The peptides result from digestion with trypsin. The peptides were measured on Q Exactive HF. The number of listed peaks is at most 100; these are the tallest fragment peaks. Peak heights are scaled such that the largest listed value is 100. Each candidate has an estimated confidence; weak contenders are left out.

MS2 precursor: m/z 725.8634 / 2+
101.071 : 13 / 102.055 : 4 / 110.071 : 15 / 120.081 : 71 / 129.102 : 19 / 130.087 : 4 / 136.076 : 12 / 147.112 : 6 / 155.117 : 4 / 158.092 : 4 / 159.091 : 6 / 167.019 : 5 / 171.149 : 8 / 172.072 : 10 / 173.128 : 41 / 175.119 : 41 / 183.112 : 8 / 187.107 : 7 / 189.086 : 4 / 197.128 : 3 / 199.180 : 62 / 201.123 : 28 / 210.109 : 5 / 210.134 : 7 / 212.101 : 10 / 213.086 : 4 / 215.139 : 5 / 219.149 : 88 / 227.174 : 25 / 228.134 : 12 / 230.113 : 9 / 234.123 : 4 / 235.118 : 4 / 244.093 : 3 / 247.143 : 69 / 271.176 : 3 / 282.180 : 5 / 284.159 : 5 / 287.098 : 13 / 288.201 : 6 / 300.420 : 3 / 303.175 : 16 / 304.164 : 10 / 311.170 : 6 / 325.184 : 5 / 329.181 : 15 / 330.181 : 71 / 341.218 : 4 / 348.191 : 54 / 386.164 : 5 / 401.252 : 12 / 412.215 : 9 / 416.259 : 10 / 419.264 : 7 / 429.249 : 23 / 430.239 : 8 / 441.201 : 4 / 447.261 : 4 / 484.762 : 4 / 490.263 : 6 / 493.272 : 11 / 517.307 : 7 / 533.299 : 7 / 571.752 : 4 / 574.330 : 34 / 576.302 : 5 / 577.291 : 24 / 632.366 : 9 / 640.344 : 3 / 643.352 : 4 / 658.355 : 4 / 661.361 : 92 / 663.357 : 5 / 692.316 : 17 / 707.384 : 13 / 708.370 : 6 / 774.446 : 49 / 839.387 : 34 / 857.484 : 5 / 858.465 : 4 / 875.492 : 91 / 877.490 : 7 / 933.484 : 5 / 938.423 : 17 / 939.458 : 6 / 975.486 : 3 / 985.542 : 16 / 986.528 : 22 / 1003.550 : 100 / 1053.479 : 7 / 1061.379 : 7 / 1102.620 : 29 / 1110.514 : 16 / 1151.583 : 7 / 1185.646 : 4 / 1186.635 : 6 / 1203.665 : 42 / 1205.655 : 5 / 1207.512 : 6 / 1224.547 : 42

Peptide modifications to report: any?
None.

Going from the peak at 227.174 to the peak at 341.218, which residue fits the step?
Subtraction gives 114.044, which matches the residue mass of asparagine (N) (114.043).

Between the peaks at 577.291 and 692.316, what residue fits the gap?
Observed difference: 115.025. Matching residue: aspartate (D). Residue mass: 115.027.

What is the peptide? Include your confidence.
LINGDVFDSSVER
ID confidence: very strong

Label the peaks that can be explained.
102.06 [imm(E)]; 120.08 [imm(F)]; 158.09 [y(1)-NH3]; 175.12 [y(1)]; 199.18 [a(2)]; 227.17 [b(2)]; 287.10 [int. NGD]; 304.16 [y(2)]; 341.22 [b(3)]; 386.16 [int. NGDV]; 490.26 [y(4)]; 577.29 [y(5)]; 692.32 [y(6)]; 839.39 [y(7)]; 1053.48 [y(9)]; 1110.51 [y(10)]; 1207.51 [y(11)-NH3]; 1224.55 [y(11)]
Likely interfering peptide: FVTVQTISGTGALR (2+), giving 247.14 [b(2)]; 288.20 [y(2)]; 348.19 [b(3)]; 416.26 [y(4)]; 447.26 [b(4)]; 517.31 [y(5)]; 574.33 [y(6)]; 661.36 [y(7)]; 774.45 [y(8)]; 875.49 [y(9)]; 1003.55 [y(10)]; 1102.62 [y(11)]; 1203.67 [y(12)]